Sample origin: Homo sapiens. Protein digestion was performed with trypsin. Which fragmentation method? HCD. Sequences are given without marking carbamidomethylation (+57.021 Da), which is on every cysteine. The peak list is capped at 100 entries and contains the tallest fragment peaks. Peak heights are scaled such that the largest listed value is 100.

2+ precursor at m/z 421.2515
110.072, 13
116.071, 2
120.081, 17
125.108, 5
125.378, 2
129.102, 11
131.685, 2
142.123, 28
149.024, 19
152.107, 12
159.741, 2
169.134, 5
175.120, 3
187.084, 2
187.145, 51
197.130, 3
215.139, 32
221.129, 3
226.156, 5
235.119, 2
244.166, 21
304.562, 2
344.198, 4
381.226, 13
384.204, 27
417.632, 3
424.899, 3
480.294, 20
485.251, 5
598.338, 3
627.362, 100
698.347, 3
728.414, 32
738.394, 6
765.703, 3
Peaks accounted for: y2 +PK (244.17), y3 +H (381.23), y4 +V (480.29), y5 +F (627.36), y6 +T (728.41), b2 +LT (215.14), b5 +FVH (598.34), y1-H2O (129.10), y2-H2O (226.16), b2-H2O (197.13), b3-H2O (344.20), a2 (187.15), HP internal (235.12), FVH internal (384.20), TFVH internal (485.25), imm H (110.07), imm F (120.08)
Likeliest peptide: LTFVHPK
Match probability: 0.99
Modified residues: none | Calculated monoisotopic mass: 840.4858 Da | Explained intensity: 77% | Species: Homo sapiens | Residues the ladder does not order: P6-K7